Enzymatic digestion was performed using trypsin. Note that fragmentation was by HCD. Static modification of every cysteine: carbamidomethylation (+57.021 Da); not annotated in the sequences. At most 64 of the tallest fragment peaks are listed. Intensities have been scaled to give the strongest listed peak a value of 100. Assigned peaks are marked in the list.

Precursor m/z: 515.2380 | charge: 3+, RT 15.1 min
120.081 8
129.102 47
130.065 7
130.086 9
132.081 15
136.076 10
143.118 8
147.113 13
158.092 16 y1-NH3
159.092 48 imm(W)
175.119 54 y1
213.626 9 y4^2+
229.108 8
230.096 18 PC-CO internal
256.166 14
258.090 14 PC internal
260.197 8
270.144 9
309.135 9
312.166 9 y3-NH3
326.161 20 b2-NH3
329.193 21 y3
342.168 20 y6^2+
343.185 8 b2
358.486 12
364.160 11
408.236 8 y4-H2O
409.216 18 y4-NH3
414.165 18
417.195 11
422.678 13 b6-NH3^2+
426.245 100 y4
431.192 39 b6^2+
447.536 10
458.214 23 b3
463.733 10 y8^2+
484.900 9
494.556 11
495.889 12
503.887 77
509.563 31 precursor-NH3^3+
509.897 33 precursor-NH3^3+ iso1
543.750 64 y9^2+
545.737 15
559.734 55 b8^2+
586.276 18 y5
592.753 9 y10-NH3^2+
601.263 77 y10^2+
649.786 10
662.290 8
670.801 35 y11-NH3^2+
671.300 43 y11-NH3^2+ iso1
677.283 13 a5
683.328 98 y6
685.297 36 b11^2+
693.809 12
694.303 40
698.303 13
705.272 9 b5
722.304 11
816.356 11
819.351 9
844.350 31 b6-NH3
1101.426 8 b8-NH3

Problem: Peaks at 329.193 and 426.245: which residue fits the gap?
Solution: Difference 97.052, in line with proline (P) (residue mass 97.053).

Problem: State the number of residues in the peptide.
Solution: Residue count: 12.

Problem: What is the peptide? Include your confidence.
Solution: WRDCSRPCPPGR
Certainty: 0.99

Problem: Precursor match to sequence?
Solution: Against the calculated m/z of 515.2384, the error is -0.7 ppm.

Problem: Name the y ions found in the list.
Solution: y1, y3, y4, y5, y6, y8, y9 and y10.